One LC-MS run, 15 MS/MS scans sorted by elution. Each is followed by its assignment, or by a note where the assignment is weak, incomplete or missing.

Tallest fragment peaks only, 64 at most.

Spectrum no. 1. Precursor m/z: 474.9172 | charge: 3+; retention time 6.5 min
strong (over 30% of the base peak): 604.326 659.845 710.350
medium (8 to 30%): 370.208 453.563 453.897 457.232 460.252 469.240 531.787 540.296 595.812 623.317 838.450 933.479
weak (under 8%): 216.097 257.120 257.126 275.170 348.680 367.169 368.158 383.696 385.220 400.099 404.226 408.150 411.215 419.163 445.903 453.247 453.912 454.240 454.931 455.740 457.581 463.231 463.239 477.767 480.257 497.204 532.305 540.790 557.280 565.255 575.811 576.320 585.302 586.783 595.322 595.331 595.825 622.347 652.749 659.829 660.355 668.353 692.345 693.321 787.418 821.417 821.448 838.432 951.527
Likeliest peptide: SQGAQLKSYGQQK (0.99)
Monoisotopic mass: 1421.7263 Da | Precursor mass error: +2.4 ppm
Ion assignments:
y2	275.170
y4	460.252
y5	623.317
y6	710.350
y7	838.450
y8	951.527
y9 2+	540.296
y10 2+	575.811
y11 2+	604.326
y12 2+	668.353
y12 3+	445.903
b2	216.097
b6	585.302
y3-H2O	385.220
y6-H2O	692.345
y6-NH3	693.321
y7-NH3	821.417
y7-NH3 2+	411.215
y9-NH3 2+	531.787
y11-H2O 2+	595.322
y11-NH3 2+	595.812
y12-NH3 2+	659.845
precursor-NH3 3+	469.240
internal QQ	257.126
internal GAQL	370.208
y11-H2O 2+ iso1	595.825

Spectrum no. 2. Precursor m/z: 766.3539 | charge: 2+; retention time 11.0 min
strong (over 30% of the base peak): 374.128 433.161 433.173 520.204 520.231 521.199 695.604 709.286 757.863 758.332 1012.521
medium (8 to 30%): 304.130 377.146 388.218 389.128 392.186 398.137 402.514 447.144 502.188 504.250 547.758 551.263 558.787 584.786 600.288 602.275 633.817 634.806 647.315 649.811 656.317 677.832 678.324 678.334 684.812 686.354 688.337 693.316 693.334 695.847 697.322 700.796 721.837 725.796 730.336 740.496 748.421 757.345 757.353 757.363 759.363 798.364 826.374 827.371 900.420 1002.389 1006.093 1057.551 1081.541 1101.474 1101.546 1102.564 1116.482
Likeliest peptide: SASGLSGHTTLSGGGDQ (0.90)
Monoisotopic mass: 1530.6910 Da | Precursor mass error: +1.4 ppm
Ion assignments:
y5	433.173
y6	520.204
y12	1116.482
b8	697.322
b9	798.364
b11	1012.521
b16 2+	693.316
y6-H2O	502.188
y14-H2O 2+	634.806
y15-H2O 2+	678.324
b12-H2O	1081.541
precursor-H2O 2+	757.345

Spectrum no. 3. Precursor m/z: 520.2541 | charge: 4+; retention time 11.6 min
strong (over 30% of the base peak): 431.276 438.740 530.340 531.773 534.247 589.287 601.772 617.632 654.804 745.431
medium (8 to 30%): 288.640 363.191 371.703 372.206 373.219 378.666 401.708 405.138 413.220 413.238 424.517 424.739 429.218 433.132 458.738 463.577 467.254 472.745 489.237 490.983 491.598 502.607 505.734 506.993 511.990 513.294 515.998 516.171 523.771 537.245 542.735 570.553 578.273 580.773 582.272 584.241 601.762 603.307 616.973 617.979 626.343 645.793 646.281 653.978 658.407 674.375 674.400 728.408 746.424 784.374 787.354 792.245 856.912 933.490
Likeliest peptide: TQHKGFAMDEGMSQVRKQ (0.99)
Monoisotopic mass: 2076.9833 Da | Precursor mass error: +1.9 ppm
Ion assignments:
y3	431.276
y4	530.340
y5	658.407
y6	745.431
y6 2+	373.219
y7 2+	438.740
y8	933.490
y8 2+	467.254
y9 2+	531.773
y10 2+	589.287
y11 2+	654.804
y16 3+	616.973
b11 2+	601.762
y6-NH3	728.408
y8-NH3 2+	458.738
y10-NH3 2+	580.773
y11-H2O 2+	645.793
y11-NH3 2+	646.281
precursor-NH3 4+	515.998

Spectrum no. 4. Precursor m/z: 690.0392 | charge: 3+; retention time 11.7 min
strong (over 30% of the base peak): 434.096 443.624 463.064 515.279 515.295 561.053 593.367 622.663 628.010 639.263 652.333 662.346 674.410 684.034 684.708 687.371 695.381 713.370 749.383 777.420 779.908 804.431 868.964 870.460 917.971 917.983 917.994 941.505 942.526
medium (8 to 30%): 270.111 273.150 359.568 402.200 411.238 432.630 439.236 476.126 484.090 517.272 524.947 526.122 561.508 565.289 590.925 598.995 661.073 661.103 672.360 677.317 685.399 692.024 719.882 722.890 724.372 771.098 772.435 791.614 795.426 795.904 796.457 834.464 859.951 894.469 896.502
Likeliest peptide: SVSQIKSYGQLKSGGSQVKS (0.90)
Monoisotopic mass: 2067.0960 Da | Precursor mass error: -0.1 ppm
Ion assignments:
y7	662.346
y8	749.383
y9 2+	439.236
y14 2+	713.370
y15 2+	777.420
y17 3+	598.995
y18 2+	941.505
y18 3+	628.010
b4	402.200
b5	515.279
b16 2+	804.431
b18 2+	917.983
b13-NH3 2+	695.381
b16-H2O 2+	795.426
b16-NH3 2+	795.904
b17-NH3 2+	859.951
precursor-H2O 3+	684.034

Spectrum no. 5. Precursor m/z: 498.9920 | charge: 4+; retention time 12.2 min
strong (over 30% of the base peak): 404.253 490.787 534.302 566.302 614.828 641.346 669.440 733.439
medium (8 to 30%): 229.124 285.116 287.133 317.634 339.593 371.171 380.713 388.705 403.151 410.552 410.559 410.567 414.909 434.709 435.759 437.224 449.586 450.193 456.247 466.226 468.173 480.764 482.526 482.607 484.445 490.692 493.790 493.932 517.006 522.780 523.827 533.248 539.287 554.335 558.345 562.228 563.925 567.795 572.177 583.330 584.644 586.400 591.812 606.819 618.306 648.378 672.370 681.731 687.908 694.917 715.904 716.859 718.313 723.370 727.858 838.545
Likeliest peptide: FSQSAEDPSSSHM(ox)GIKIR (0.90)
Monoisotopic mass: 1991.9371 Da | Precursor mass error: +0.9 ppm
Ion assignments:
y5	586.400
y6	733.439
y7 2+	435.759
y9 2+	522.780
y10 2+	566.302
y11 2+	614.828
b4	450.193
y6-CH4SO	669.440
y9-CH4SO 2+	490.787
y10-CH4SO 2+	534.302
y13-H2O 2+	727.858
internal QSA	287.133

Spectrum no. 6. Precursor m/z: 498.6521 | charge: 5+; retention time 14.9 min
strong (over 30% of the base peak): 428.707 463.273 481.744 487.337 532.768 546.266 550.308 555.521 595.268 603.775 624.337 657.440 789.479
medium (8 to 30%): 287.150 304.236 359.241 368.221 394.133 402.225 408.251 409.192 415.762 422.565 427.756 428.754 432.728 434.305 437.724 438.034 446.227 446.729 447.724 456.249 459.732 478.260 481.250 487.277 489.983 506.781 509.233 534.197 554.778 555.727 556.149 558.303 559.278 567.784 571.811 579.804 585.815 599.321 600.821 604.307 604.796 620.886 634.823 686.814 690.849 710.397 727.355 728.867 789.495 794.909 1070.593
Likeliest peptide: RERFSQSAEDPSSSHMGIKIRA (0.90)
Monoisotopic mass: 2488.2241 Da | Precursor mass error: +0.0 ppm
Ion assignments:
y3	359.241
y4	487.337
y6	657.440
y8 2+	463.273
y10 2+	550.308
b7 2+	446.227
b8 2+	481.744
b9 2+	546.266
b10 2+	603.775
y13-H2O 2+	690.849
b10-NH3 2+	595.268
b12-H2O 2+	686.814
b7 2+ iso1	446.729

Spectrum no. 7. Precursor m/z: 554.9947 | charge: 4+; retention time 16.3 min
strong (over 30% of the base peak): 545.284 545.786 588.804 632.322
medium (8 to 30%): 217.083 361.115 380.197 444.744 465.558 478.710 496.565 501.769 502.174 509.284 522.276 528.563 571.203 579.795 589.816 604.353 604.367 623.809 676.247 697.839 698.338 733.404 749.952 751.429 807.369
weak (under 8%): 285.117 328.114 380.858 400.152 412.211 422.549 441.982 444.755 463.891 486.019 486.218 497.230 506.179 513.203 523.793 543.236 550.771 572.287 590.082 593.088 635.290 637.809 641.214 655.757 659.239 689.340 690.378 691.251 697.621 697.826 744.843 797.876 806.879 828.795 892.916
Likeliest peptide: EESSSSSEMSSSGGHFGLKMR (0.90)
Monoisotopic mass: 2215.9474 Da | Precursor mass error: +1.0 ppm
Ion assignments:
y5	604.353
y6	751.429
y7 2+	444.744
y9 2+	501.769
y10 2+	545.284
y11 2+	588.804
y12 2+	632.322
y13 2+	697.839
y13 3+	465.558
y17 2+	892.916
y11-H2O 2+	579.795
y12-NH3 2+	623.809
b3-H2O	328.114
b5-H2O	502.174
b7-H2O	676.247
internal ES	217.083
y10 2+ iso1	545.786

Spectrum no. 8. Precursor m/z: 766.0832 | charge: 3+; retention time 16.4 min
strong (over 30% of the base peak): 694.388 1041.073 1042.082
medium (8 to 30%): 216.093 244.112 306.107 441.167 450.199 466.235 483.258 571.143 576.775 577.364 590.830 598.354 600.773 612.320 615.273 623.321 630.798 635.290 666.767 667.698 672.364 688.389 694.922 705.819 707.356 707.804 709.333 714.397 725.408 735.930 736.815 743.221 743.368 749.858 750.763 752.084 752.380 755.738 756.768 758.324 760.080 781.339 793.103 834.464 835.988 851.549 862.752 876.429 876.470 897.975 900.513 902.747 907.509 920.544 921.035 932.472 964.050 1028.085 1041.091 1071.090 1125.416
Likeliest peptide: SQPGQLKTIGQVKSQTMLKSH (0.90)
Monoisotopic mass: 2295.2369 Da | Precursor mass error: -4.0 ppm
Ion assignments:
y8 2+	466.235
y12 2+	672.364
y17 2+	964.050
y19 2+	1041.073
y19 3+	694.388
b20 2+	1071.090
y15-H2O 2+	834.464
b17-H2O 2+	897.975
precursor-H2O 3+	760.080

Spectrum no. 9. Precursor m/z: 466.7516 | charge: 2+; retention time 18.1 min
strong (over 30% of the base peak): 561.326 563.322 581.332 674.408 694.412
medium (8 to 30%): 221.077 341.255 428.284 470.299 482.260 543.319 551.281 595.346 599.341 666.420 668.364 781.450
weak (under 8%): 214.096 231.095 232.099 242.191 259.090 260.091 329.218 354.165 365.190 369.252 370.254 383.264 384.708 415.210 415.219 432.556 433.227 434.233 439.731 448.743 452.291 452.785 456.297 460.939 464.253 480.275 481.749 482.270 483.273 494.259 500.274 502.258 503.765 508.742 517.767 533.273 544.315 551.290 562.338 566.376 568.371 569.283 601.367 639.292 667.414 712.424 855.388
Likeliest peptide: EEIKVLSD (0.99)
Monoisotopic mass: 931.4862 Da | Precursor mass error: +2.6 ppm
Ion assignments:
y2	221.077
y4	433.227
y5	561.326
y6	674.408
b2	259.090
b4	500.274
b5	599.341
b6	712.424
y4-H2O	415.219
y5-H2O	543.319
b3-H2O	354.165
b4-H2O	482.260
b5-H2O	581.332
b6-H2O	694.412
b7-H2O	781.450
a2	231.095
internal IKV	341.255
internal KVLS	428.284
internal EIKV	470.299

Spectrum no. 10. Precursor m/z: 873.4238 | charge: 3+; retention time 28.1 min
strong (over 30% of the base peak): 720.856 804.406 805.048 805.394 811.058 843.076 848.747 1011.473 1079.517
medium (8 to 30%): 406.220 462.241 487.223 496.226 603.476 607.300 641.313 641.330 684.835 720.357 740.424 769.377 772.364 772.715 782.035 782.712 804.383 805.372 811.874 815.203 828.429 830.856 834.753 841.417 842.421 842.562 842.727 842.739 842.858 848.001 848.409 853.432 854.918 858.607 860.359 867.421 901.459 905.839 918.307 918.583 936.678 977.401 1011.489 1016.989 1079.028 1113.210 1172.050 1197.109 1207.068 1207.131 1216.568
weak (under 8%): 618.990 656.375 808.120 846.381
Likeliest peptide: PEPTKKEENEVSAPAPPPEEWSLG (0.90)
Monoisotopic mass: 2617.2548 Da | Precursor mass error: -2.0 ppm
Ion assignments:
y4	462.241
y9	1011.473
b11 2+	641.313
b12 2+	684.835
b13 2+	720.357
b15 2+	804.406
b17 2+	901.459
b20 2+	1079.028
b21 2+	1172.050
b22-NH3 2+	1207.068
precursor-H2O 3+	867.421
b13 2+ iso1	720.856

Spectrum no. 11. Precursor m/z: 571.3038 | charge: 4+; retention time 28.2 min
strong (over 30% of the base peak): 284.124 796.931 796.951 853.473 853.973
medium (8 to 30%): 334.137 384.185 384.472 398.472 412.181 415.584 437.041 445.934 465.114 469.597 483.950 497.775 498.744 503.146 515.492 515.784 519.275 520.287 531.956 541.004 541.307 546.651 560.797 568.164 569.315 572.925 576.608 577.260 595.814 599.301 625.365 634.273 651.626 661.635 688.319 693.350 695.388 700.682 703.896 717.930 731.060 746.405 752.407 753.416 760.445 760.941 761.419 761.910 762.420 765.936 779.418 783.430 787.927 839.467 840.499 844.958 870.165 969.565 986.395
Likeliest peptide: ADFKQRYKVLNASAIPEGQF (0.90)
Monoisotopic mass: 2281.1855 Da | Precursor mass error: +0.3 ppm
Ion assignments:
y5	577.260
b3	334.137
b6	746.405
b8 2+	519.275
b10 2+	625.365
b13 2+	761.419
b14 2+	796.931
b15 2+	853.473
b15 3+	569.315
b13-H2O 2+	752.407
b14-H2O 2+	787.927
b15-NH3 2+	844.958
internal PEG	284.124
internal PEGQ	412.181
b15 2+ iso1	853.973

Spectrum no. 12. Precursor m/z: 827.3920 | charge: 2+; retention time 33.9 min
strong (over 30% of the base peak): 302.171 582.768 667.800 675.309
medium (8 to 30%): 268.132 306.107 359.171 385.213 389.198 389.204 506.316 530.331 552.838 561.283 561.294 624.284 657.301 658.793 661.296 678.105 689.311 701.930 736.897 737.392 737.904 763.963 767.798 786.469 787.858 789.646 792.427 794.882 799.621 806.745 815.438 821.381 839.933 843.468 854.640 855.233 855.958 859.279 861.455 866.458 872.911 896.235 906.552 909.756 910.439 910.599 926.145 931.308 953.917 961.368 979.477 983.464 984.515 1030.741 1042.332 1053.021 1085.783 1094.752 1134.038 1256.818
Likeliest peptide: TSQPNFFAAEATSPVS (0.90)
Monoisotopic mass: 1652.7682 Da | Precursor mass error: +0.7 ppm
Ion assignments:
y3	302.171
y4	389.204
y6	561.283
y10	979.477
b6	675.309
b6-H2O	657.301
internal PNF	359.171

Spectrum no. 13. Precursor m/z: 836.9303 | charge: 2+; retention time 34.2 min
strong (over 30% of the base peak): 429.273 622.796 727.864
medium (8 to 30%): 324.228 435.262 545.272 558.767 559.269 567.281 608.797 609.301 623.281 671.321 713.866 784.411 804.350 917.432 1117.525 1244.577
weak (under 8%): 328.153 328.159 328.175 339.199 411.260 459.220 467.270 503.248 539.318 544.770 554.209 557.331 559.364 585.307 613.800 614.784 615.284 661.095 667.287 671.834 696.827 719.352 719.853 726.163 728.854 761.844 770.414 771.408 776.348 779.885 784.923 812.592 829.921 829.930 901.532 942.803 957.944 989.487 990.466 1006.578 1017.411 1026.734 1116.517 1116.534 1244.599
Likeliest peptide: (ac)-MDQHLHIAQQPLLS (0.99)
Monoisotopic mass: 1671.8403 Da | Precursor mass error: +3.4 ppm
Ion assignments:
y4	429.273
y5	557.331
y9	1006.578
b4	554.209
b5	667.287
b6	804.350
b7	917.432
b7 2+	459.220
b9	1116.534
b9 2+	558.767
b10	1244.577
b10 2+	622.796
b11 2+	671.321
b12 2+	727.864
b13 2+	784.411
y4-H2O	411.260
y5-H2O	539.318
b10-H2O 2+	613.800
b12-NH3 2+	719.352
a6	776.348
internal PLL	324.228
b9 2+ iso1	559.269
b12-NH3 2+ iso1	719.853

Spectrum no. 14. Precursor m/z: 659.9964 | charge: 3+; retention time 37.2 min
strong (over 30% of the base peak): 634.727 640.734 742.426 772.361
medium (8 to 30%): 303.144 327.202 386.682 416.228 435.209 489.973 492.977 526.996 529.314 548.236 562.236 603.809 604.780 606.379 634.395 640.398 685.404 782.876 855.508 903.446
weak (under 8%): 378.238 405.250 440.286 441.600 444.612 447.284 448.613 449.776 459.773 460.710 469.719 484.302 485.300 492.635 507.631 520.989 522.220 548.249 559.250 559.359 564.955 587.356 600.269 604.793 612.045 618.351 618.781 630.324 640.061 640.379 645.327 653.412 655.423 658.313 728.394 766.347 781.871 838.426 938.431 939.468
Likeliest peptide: FGDPHYRTFDGRLLHF (0.90)
Monoisotopic mass: 1976.9646 Da | Precursor mass error: +1.4 ppm
Ion assignments:
y2	303.144
y3	416.228
y4	529.314
y5	685.404
y6	742.426
b10 2+	618.781
b13 2+	781.871
b14 2+	838.426

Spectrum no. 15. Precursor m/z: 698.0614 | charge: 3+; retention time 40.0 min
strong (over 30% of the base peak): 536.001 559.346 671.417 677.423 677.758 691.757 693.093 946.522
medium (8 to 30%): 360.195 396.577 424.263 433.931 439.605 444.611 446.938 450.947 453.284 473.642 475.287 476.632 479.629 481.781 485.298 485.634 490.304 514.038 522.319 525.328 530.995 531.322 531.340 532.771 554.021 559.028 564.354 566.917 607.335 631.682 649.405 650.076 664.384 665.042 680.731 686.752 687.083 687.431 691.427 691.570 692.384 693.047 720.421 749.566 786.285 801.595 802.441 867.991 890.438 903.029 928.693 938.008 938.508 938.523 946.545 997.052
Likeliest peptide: TVSALFRENLNKLMTNLK (0.60)
Ion assignments:
y4	475.287
y7 2+	424.263
y16 2+	946.522
y13-NH3 2+	802.441
y16-NH3 2+	938.008
precursor-NH3 3+	692.384
y16-NH3 2+ iso1	938.508

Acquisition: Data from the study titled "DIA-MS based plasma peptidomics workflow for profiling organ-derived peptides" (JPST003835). Sample source (organism): Mus musculus. Endogenous peptide extraction from mouse plasma (6 µL equivalent) and organs (400 µg equivalent); timsTOF HT LC-MS with DDA and DIA acquisition; some liver DDA runs compare precursor charge ranges 1-5 and 2-5. Sample conditions: material: muscle; extract: endogenous peptide extract. Protease digestion: not performed. Recorded on timsTOF HT.